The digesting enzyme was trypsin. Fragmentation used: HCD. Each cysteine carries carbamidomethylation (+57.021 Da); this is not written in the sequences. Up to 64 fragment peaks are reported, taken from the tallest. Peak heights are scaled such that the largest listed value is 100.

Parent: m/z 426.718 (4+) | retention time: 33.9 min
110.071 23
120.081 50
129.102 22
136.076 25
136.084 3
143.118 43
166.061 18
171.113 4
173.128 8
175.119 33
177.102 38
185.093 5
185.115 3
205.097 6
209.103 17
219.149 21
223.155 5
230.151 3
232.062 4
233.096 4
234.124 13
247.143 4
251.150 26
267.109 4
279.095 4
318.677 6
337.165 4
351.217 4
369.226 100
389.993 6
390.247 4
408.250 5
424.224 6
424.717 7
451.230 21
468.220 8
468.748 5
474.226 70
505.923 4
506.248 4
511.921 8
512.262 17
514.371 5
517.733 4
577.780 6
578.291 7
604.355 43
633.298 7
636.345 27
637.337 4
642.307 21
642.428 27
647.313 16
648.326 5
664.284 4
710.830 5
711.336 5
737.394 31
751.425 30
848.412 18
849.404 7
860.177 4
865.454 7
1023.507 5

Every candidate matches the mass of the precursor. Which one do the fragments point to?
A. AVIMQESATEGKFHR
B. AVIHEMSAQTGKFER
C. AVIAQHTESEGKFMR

AVIHEMSAQTGKFER (B).

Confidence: 99%
Fragment annotation:
y1 +R: 175.119
y3 +FE: 451.230
y5 +GK: 636.345
y5^2: 318.677
y6 +T: 737.394
y7 +Q: 865.454
y8^2 +A: 468.748
y9^2 +S: 512.262
y10^2 +M: 577.780
y11^2 +E: 642.307
y12^2 +H: 710.830
y12^3: 474.226
y13^3 +I: 511.921
b2 +AV: 171.113
y7-H2O^2: 424.224
y7-NH3^2: 424.717
y11-H2O^2: 633.298
a2: 143.118
int(IH-CO): 223.155
int(IH): 251.150
int(HE): 267.109
Imm-H: 110.071
Imm-F: 120.081
y12^2 13C: 711.336